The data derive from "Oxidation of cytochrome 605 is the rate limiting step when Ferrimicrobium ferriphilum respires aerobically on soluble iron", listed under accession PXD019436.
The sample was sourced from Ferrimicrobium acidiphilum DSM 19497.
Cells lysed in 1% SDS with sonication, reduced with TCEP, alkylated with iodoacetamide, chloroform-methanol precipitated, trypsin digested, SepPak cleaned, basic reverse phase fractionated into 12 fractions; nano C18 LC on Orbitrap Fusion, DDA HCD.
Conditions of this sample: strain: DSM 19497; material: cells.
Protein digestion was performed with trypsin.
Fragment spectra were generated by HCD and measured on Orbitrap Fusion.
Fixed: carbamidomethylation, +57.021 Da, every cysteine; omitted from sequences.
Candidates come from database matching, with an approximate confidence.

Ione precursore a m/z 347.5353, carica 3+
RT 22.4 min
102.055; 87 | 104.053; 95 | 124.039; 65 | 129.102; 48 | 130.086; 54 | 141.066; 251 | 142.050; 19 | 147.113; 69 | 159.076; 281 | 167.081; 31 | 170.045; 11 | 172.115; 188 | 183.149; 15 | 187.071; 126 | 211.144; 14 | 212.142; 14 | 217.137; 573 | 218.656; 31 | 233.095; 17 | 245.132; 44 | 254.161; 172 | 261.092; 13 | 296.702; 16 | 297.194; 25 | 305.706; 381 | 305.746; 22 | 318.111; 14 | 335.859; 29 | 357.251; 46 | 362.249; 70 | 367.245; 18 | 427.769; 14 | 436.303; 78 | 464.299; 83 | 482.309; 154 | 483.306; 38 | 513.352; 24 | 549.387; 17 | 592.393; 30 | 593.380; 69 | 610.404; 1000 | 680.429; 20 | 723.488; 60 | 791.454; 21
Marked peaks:
147.113 y1 +K
357.251 y3 +PI
513.352 y4 +R
610.404 y5 +P
305.706 y5++
723.488 y6 +I
362.249 y6++
427.769 y7++ +M
187.071 b2 +GE
318.111 b3 +M
129.102 y1-H2O
130.086 y1-NH3
593.380 y5-NH3
297.194 y5-NH3++
159.076 a2
183.149 internal-IP-CO
211.144 internal-IP
217.137 internal-MI-CO
233.095 internal-EM-CO
245.132 internal-MI
254.161 internal-PR
261.092 internal-EM
367.245 internal-IPR
464.299 internal-IPRP
102.055 imm E
104.053 imm M
Match: GEMIPRPIK
Assignment confidence: 99%
Modifications: none; Chemical formula: C46H81N13O12S; Calculated monoisotopic mass: 1039.5848 Da; Intensity explained: 77%; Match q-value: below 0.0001; From protein: DNA-directed RNA polymerase subunit beta' (rpoC, A0A0D8FX28); Residues: 825-833; Neutral mass: 1039.584 Da; Residues whose order the peaks leave open: G1-E2, P7-I8